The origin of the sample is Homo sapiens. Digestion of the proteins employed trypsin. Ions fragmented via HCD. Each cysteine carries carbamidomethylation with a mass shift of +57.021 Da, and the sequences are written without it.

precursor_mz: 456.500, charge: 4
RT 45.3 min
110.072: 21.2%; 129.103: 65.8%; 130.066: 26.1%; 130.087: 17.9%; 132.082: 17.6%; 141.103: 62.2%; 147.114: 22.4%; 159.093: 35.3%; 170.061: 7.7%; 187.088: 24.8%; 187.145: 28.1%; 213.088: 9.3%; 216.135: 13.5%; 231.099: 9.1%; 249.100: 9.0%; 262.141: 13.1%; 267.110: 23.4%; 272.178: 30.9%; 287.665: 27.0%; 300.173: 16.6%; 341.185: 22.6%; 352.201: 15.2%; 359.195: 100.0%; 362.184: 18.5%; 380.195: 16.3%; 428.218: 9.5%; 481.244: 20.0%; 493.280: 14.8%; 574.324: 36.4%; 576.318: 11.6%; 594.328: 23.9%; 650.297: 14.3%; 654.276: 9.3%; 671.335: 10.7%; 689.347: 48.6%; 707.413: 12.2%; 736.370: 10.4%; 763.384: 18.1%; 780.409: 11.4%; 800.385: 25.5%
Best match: LWTIHELLQDSKPDK
Est. probability: 99%
Modified residues: none | Formula: C83H131N21O25 | Explained intensity: 70% | Bond coverage: 7 of 14 | Species: Homo sapiens | Precursor neutral mass: 1821.971 Da | Stretches of unproven order: L1-W2, T3-E6, L7-Q9, S11-K12
Peak labels: 359.20 y3, 129.10 y1-H2O, 689.35 y6, 574.32 y5, 159.09 Imm-W, 272.18 a2, 287.67 y5 2+, 800.39 y7-NH3, 267.11 int. HE, 341.19 y3-H2O, 147.11 y1, 110.07 Imm-H, 481.24 int. TIHE, 362.18 int. IHE-H2O, 130.09 y1-NH3, 300.17 b2, 380.20 int. IHE, 352.20 int. TIH, 493.28 int. IHEL, 216.14 int. SK, 262.14 y2, 780.41 b6, 671.34 y6-H2O, 428.22 int. DSKP, 213.09 int. PD, 249.10 int. HE-H2O